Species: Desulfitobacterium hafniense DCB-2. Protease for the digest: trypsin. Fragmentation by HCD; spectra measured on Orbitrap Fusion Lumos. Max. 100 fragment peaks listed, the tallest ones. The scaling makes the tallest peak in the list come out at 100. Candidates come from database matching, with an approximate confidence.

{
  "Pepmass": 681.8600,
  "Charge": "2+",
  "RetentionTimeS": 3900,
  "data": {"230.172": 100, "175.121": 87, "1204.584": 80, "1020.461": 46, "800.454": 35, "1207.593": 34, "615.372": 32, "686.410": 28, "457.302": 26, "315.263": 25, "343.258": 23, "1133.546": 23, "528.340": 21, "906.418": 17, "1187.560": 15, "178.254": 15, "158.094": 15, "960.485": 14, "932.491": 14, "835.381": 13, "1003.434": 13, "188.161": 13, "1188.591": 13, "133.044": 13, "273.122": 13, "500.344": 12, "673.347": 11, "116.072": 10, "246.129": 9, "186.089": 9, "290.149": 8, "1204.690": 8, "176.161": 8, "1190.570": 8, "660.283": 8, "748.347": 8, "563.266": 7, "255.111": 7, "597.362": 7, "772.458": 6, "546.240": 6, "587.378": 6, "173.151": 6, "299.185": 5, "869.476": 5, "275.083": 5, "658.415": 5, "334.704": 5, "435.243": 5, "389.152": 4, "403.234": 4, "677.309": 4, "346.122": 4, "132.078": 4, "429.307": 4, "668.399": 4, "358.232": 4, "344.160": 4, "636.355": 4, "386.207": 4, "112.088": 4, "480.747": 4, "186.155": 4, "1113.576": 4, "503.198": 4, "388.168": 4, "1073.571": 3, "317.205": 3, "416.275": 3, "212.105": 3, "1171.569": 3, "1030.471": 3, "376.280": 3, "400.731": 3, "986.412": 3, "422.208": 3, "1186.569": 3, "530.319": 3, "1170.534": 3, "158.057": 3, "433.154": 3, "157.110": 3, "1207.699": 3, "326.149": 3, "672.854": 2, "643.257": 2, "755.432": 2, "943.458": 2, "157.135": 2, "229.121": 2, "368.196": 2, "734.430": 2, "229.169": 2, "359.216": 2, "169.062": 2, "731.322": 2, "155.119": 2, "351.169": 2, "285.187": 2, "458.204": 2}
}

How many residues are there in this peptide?
10 residues.

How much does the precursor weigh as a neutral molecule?
The expression (m/z − 1.00728) × 2 evaluates to 1361.705 Da.

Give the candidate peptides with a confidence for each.
  [+229.1629]-LNASANC[+57.0215]LDR - 99%

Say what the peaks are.
y1 at 175.121, y2 at 290.149, y3 at 403.234, y4 at 563.266, y5 at 677.309, y6 at 748.347, y7 at 835.381, y8 at 906.418, y9 at 1020.461, b1 at 343.258, b2 at 457.302, b3 at 528.340, b4 at 615.372, b5 at 686.410, b6 at 800.454, b7 at 960.485, b8 at 1073.571, b9 at 1188.591, y1-H2O at 157.110, y1-NH3 at 158.094, y2-NH3 at 273.122, y3-NH3 at 386.207, y4-NH3 at 546.240, y5-NH3 at 660.283, y6-NH3 at 731.322, y9-NH3 at 1003.434, b4-H2O at 597.362, b5-H2O at 668.399, b7-NH3 at 943.458, b9-NH3 at 1171.569, a1 at 315.263, a2 at 429.307, a3 at 500.344, a4 at 587.378, a5 at 658.415, a6 at 772.458, a7 at 932.491, prec-H2O^2 at 672.854, prec-NH3^2 at 673.347, internal NA at 186.089, internal LD at 229.121, internal NC[+57.0215] at 275.083, internal NASA at 344.160, internal ANC[+57.0215] at 346.122, internal NC[+57.0215]L at 388.168, internal C[+57.0215]LD at 389.152, internal SANC[+57.0215] at 433.154, internal NC[+57.0215]LD at 503.198, Imm-R-NH3 at 112.088, Imm-C(cam) at 133.044, intact tag at 230.172

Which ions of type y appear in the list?
y1, y2, y3, y4, y5, y6, y7, y8 and y9.

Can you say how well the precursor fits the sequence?
Taking 681.8535 as the calculated m/z, the error equals +9.5 ppm.